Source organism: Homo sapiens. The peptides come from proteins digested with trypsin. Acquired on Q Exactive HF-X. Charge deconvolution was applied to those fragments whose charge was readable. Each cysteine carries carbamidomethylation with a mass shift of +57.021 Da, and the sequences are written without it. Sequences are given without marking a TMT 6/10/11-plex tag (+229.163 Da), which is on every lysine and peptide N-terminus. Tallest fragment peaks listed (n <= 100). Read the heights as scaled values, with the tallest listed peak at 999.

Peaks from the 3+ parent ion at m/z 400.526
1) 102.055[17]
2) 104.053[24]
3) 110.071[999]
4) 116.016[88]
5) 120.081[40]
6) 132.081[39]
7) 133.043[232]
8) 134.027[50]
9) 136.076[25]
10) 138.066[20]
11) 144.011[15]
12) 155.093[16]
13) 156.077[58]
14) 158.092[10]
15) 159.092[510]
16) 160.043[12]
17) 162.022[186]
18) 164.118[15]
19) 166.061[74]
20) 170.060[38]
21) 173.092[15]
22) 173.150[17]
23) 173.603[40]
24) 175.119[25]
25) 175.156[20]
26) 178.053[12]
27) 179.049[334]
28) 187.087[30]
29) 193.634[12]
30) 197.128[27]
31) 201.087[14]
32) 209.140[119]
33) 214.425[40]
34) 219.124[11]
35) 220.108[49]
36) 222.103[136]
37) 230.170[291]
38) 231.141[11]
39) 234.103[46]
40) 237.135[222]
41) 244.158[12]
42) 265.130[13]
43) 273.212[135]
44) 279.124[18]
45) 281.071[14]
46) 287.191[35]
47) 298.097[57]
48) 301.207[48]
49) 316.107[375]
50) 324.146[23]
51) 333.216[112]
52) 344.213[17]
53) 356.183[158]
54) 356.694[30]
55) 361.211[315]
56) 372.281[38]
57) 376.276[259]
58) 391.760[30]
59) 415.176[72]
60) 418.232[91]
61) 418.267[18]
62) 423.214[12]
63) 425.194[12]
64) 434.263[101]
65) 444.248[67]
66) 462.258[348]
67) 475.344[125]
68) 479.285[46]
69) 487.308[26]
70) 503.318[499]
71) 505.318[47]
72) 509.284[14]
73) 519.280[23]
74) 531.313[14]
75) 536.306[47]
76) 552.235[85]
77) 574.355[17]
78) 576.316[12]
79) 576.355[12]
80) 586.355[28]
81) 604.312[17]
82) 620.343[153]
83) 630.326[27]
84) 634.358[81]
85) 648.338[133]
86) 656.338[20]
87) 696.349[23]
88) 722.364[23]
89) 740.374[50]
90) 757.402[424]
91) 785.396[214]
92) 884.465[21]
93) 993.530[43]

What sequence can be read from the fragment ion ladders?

The precursor at m/z 400.526, charge 3+, has a neutral mass of 1198.556 Da.

y series, C-terminal residue first, counted from water plus a proton (19.018):
y1 179.049: +160.031 = C(+57.02)
y2 316.107: +137.058 = H
y3 415.176: +99.069 = V
y4 552.235: +137.059 = H
From the final y ion to the whole peptide (MH+): 647.33 = a stretch of undetermined residues

b fragments, read from the N-terminus, starting with one proton (1.007):
b1 361.211: +360.204 = M with the terminal +229.16
b2 462.258: +101.047 = T
b3 648.338: +186.080 = W
b4 785.396: +137.058 = H
b5 884.465: +99.069 = V
Last b -> MH+ - H2O (whole peptide): 297.09 = a mass that would fit C(+57.02) + H

The assignment is MTWHVHC, and calculation gives its mass as 1198.558 Da.

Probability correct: 99%
Fragment matches: 179.049: y1; 316.107: y2; 415.176: y3; 552.235: y4; 361.211: b1; 462.258: b2; 648.338: b3; 785.396: b4; 884.465: b5; 298.097: y2-H2O; 444.248: b2-H2O; 630.326: b3-H2O; 333.216: a1; 434.263: a2; 620.343: a3; 757.402: a4; 209.140: int. HV-CO; 237.135: int. HV; 324.146: int. WH; 423.214: int. WHV; 425.194: int. TWH; 104.053: imm. M; 110.071: imm. H; 133.043: imm. C(cam); 159.092: imm. W; 230.170: whole tag